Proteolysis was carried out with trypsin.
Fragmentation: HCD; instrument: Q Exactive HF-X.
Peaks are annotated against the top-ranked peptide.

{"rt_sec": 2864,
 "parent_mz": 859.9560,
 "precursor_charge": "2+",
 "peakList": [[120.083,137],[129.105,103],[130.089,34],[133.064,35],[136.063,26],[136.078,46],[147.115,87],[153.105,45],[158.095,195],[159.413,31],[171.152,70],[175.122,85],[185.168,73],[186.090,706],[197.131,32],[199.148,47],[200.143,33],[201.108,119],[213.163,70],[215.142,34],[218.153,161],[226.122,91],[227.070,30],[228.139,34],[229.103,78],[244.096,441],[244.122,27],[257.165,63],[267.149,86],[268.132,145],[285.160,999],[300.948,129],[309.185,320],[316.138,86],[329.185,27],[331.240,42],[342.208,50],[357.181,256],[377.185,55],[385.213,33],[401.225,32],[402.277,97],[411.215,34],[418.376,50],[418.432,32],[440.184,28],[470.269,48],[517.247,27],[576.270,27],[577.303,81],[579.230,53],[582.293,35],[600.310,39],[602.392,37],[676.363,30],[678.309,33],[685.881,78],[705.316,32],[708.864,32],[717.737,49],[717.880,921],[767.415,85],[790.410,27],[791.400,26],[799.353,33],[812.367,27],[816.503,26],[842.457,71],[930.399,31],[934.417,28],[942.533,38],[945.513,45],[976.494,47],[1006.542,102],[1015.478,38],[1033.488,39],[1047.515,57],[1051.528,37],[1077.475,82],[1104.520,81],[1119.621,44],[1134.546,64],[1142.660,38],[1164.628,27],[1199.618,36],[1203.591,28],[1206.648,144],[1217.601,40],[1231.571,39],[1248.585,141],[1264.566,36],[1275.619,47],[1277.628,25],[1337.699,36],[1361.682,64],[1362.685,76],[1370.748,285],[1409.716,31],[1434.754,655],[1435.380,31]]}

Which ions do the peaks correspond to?
y1 +K at 147.115 | y2 +A at 218.153 | y3 +I at 331.240 | y4 +A at 402.277 | y6 +TV at 602.392 | y9 +M(ox)EQ at 1006.542 | y10 +I at 1119.621 | y11 +S at 1206.648 | y12 +M at 1337.699 | y13 +P at 1434.754 | y13^2 at 717.880 | y14^2 +V at 767.415 | b2 +NA at 186.090 | b3 +V at 285.160 | y1-18 at 129.105 | y1-17 at 130.089 | y2-18 at 200.143 | y9-64 at 942.533 | y11-64 at 1142.660 | y13-64 at 1370.748 | y13-64^2 at 685.881 | b3-18 at 267.149 | b3-17 at 268.132 | a2 at 158.095 | a3 at 257.165 | int(VP) at 197.131 | int(PM-28) at 201.108 | int(PM) at 229.103 | int(PMS) at 316.138 | int(QTV) at 329.185

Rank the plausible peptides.
NAVPMSIM(ox)EQTVAIAK (99%)